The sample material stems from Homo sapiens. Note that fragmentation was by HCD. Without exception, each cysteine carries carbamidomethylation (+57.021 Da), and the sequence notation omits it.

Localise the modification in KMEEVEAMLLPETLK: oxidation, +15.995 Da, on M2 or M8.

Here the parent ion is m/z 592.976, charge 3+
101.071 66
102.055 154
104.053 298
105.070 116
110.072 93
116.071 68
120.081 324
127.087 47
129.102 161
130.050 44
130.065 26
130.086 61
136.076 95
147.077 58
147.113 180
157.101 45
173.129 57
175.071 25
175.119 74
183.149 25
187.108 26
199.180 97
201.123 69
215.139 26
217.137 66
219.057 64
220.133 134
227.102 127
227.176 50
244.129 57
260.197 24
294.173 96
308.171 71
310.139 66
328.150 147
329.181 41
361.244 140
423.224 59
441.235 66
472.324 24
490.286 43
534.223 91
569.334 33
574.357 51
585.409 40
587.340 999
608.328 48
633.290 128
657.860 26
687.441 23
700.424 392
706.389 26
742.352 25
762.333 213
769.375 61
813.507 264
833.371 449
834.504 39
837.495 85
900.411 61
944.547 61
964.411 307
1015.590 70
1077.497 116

Agreement with b5 at 633.290, b6 at 762.333 and b7 at 833.371 is found for M2 but not for M8. So it is M2: KM(+15.99)EEVEAMLLPETLK.

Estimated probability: 0.99
Peak labels: y1 at 147.113; y2 at 260.197; y3 at 361.244; y4 at 490.286; y5 at 587.340; y5++ at 294.173; y6 at 700.424; y7 at 813.507; y8 at 944.547; y9 at 1015.590; b4 at 534.223; b5 at 633.290; b6 at 762.333; b7 at 833.371; b8 at 964.411; b9 at 1077.497; y1-H2O at 129.102; y1-NH3 at 130.086; y5-H2O at 569.334; b7-CH4SO at 769.375; b8-CH4SO at 900.411; int. LL-CO at 199.180; int. TL at 215.139; int. PE at 227.102; int. LL at 227.176; int. PET-H2O at 310.139; int. PET at 328.150; int. LPET at 441.235; imm(E) at 102.055; imm(M) at 104.053